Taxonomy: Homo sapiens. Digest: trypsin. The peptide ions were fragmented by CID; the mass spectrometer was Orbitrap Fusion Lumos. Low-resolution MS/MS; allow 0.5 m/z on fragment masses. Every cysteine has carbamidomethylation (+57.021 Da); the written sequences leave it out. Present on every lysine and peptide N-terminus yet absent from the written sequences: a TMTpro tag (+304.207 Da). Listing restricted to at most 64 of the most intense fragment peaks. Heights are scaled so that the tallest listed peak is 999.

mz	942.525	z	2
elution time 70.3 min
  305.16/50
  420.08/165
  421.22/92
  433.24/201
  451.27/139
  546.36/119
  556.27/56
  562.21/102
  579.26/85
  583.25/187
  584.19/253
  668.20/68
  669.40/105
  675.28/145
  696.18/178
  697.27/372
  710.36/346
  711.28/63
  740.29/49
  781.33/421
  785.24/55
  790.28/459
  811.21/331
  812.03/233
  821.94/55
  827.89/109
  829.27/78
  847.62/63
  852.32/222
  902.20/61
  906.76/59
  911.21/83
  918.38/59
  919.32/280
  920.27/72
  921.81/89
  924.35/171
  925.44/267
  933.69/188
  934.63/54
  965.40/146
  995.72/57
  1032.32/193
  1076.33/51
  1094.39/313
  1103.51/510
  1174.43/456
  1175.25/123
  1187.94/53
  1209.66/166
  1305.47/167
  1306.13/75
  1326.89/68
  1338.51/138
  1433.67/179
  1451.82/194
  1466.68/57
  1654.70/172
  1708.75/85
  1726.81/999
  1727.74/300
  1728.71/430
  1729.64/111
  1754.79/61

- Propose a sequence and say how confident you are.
  1) QLEDELAAMQK (0.99)

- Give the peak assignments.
  451.27 -> y1; 579.26 -> y2; 710.36 -> y3; 781.33 -> y4; 852.32 -> y5; 965.40 -> y6; 1094.39 -> y7; 1209.66 -> y8; 1338.51 -> y9; 1451.82 -> y10; 433.24 -> b1; 546.36 -> b2; 675.28 -> b3; 790.28 -> b4; 919.32 -> b5; 1032.32 -> b6; 1103.51 -> b7; 1174.43 -> b8; 1305.47 -> b9; 1433.67 -> b10; 562.21 -> y2-NH3; 1076.33 -> y7-H2O; 902.20 -> b5-NH3; 933.69 -> precursor-H2O^2; 711.28 -> y3 13C; 920.27 -> b5 13C; 1175.25 -> b8 13C

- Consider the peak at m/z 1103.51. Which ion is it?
  The annotation at m/z 1103.51 is b7, which stands for the first 7 residues (QLEDELA), charge 1+.

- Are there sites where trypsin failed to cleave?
  No site was missed.

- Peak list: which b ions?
  b1, b2, b3, b4, b5, b6, b7, b8, b9 and b10.

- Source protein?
  Tropomyosin alpha-3 chain (TPM3, P06753), residues 39 to 49.